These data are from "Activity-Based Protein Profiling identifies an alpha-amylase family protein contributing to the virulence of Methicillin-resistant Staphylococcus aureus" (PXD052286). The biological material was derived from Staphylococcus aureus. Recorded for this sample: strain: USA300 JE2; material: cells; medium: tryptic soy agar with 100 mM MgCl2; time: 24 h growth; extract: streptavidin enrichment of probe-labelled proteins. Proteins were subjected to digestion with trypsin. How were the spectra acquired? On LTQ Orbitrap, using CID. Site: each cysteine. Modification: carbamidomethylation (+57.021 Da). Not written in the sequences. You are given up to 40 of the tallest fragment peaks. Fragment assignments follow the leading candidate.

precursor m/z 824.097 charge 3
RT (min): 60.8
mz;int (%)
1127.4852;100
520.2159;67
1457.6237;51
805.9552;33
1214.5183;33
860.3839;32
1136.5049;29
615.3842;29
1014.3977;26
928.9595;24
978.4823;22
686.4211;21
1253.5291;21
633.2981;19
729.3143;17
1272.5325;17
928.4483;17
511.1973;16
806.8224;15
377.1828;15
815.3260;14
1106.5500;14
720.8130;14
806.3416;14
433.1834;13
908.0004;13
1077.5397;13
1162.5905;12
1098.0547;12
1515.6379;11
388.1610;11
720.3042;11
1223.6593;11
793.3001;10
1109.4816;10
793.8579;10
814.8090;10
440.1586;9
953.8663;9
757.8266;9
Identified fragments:
615.38	y6
686.42	y7
805.96	y15++
860.38	b7
908.00	y17++
Candidates:
#1 LYDTYGFPIELTEEIAVQAGLK - tentative